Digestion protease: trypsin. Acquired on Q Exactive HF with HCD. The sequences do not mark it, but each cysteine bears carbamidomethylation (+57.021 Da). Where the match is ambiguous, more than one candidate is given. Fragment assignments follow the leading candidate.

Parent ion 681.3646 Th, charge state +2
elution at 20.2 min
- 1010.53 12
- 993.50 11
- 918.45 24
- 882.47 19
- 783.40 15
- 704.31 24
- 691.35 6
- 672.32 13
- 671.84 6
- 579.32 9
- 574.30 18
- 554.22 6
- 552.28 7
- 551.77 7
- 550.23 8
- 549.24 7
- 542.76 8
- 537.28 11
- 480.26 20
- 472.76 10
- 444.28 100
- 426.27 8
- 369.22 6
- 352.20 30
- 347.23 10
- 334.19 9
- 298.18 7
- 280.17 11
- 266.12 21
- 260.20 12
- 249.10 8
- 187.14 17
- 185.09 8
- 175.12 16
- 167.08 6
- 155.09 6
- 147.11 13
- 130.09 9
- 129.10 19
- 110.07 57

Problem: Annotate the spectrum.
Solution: 110.07 -> imm. H, 129.10 -> y1-H2O, 130.09 -> y1-NH3, 147.11 -> y1, 167.08 -> int(PS-H2O), 185.09 -> int(PS), 187.14 -> a2, 260.20 -> y2, 266.12 -> int(HQ), 280.17 -> int(PSL-H2O), 298.18 -> int(PSL), 334.19 -> b3-H2O, 347.23 -> y3, 352.20 -> b3, 426.27 -> y4-H2O, 444.28 -> y4, 480.26 -> b4, 542.76 -> b10-H2O++, 551.77 -> b10++, 574.30 -> y10++, 579.32 -> b5, 783.40 -> y7, 882.47 -> y8, 918.45 -> b8, 993.50 -> y9-NH3, 1010.53 -> y9

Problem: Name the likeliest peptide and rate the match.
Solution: TLHQVSHDPSLK (99%)

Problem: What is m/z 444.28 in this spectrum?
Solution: Assignment for m/z 444.28: y4, i.e. the last 4 residues (PSLK), charge 1+.

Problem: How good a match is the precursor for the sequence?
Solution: From the calculated m/z, 681.3622, an error of +3.5 ppm follows.